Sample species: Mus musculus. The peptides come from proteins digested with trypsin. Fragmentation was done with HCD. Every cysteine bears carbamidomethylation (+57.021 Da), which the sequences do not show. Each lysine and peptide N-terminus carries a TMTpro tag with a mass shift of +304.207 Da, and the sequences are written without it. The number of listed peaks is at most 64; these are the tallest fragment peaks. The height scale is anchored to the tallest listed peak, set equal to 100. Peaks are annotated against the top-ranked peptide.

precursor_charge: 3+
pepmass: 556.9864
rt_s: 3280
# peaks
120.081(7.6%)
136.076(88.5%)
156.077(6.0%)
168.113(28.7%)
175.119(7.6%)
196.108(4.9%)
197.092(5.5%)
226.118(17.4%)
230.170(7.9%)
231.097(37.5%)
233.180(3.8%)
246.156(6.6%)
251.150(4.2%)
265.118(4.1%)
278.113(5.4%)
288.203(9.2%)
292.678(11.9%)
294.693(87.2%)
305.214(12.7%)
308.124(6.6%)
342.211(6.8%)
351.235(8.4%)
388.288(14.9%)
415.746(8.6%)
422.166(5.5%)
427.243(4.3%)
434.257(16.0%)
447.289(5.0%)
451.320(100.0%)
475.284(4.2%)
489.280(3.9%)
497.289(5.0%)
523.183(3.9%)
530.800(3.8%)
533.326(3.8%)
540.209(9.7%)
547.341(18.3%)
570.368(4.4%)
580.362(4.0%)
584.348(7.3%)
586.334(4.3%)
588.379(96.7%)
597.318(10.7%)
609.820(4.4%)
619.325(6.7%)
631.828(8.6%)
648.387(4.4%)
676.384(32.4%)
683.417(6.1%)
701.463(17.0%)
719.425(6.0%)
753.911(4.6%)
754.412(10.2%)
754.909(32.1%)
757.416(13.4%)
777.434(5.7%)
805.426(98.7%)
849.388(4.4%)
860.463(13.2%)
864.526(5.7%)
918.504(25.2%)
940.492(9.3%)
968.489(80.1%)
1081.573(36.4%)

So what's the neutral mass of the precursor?
1667.937 Da, found by subtracting 1.00728 from the m/z and multiplying the difference by 3.

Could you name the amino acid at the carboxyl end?
K, that is, lysine.

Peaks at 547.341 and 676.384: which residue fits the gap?
With a residue mass of 129.043, glutamate (E) matches the gap of 129.043.

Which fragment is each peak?
136.076: immonium Y, 251.150: internal IH, 294.693: y2^2+, 305.214: intact tag, 351.235: y3^2+, 434.257: b1, 451.320: y1, 497.289: y5^2+, 547.341: b2, 570.368: y2-H2O, 588.379: y2, 609.820: b7^2+, 648.387: a3, 676.384: b3, 701.463: y3, 777.434: a4, 805.426: b4, 864.526: y4, 940.492: a5, 968.489: b5, 1081.573: b6

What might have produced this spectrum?
EIEEYIHK
Reliability: secure, 99%
Runners-up: none in contention

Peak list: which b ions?
b1, b2, b3, b4, b5, b6 and b7.

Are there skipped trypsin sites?
It has none.